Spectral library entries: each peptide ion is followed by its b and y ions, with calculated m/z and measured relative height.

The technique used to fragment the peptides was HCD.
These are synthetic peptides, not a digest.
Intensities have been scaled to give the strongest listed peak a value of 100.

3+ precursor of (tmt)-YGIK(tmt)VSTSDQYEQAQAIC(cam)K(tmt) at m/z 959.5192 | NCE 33
-----
376.276:51 <y1>
393.234:9 <b1>
450.255:9 <b2>
460.802:10 <b4++>
510.336:11 <b5++>
536.306:63 <y2>
553.852:9 <b6++>
563.339:12 <b3>
604.376:9 <b7++>
647.892:3 <b8++>
649.390:28 <y3>
705.406:100 <b9++>
720.428:35 <y4>
769.435:42 <b10++>
848.486:17 <y5>
850.967:13 <b11++>
915.488:31 <b12++>
919.523:21 <y6>
920.597:13 <b4>
979.517:20 <b13++>
1015.036:6 <b14++>
1019.665:8 <b5>
1047.582:10 <y7>
1106.697:4 <b6>
1176.624:9 <y8>
1339.688:3 <y9>
1409.804:15 <b9>
1537.863:6 <b10>
-----

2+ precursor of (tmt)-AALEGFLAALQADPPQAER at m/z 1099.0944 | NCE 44
-----
175.119:18 <y1>
301.207:33 <b1>
304.162:2 <y2>
372.244:43 <b2>
375.199:4 <y3>
485.328:20 <b3>
503.257:3 <y4>
600.310:9 <y5>
614.371:19 <b4>
671.393:25 <b5>
697.363:100 <y6>
818.461:22 <b6>
931.545:12 <b7>
1002.582:8 <b8>
1073.619:4 <b9>
-----

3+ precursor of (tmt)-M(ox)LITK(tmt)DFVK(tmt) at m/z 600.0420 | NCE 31
-----
376.276:35 <y1>
377.206:19 <b1>
475.344:17 <y2>
490.290:9 <b2>
531.343:15 <b5++>
547.852:32 <y5++>
588.857:93 <b6++>
598.376:44 <y6++>
603.374:10 <b3>
622.413:100 <y3>
654.918:44 <y7++>
662.391:15 <b7++>
704.421:3 <b4>
711.460:70 <y8++>
737.440:21 <y4>
1195.745:3 <y6>
-----

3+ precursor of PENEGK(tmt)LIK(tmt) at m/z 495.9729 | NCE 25
-----
227.103:28 <b2>
341.146:9 <b3>
376.276:33 <y1>
442.737:25 <b6++>
470.188:9 <b4>
480.355:5 <y4++>
489.360:21 <y2>
499.279:19 <b7++>
508.865:45 <y5++>
527.210:1 <b5>
555.821:9 <b8++>
573.387:21 <y6++>
602.444:17 <y3>
630.408:100 <y7++>
694.929:42 <y8++>
-----